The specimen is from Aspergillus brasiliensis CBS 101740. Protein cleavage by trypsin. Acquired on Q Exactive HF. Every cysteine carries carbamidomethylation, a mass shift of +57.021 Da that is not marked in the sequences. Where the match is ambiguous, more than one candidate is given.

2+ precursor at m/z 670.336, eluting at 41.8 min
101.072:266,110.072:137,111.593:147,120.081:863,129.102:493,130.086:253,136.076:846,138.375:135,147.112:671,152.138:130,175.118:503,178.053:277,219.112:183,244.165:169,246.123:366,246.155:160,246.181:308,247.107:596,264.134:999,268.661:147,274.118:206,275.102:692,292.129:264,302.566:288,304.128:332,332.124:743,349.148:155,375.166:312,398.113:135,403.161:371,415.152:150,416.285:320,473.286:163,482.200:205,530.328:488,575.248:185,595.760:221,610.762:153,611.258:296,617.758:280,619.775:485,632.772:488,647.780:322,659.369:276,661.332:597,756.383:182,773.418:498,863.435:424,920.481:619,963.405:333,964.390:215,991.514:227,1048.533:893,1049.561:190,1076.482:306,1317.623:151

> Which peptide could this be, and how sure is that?
QYGAFNENGLVK
Est. probability: 0.99
Next best: none found

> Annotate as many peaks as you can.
[(101.072, "a1"), (120.081, "immonium F"), (129.102, "y1-H2O"), (130.086, "y1-NH3"), (136.076, "immonium Y"), (147.112, "y1"), (219.112, "internal AF"), (246.181, "y2"), (264.134, "a2"), (274.118, "b2-H2O"), (275.102, "b2-NH3"), (292.129, "b2"), (332.124, "b3-NH3"), (349.148, "b3"), (403.161, "b4-NH3"), (416.285, "y4"), (530.328, "y5"), (659.369, "y6"), (661.332, "precursor-H2O^2"), (756.383, "y7-NH3"), (773.418, "y7"), (920.481, "y8"), (963.405, "b9-H2O"), (964.390, "b9-NH3"), (991.514, "y9"), (1048.533, "y10"), (1076.482, "b10-H2O")]

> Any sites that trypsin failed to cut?
No site was missed.

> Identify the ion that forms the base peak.
The ion observed at m/z 264.134 is a2. It represents the first 2 residues (QY), charge 1+, minus CO.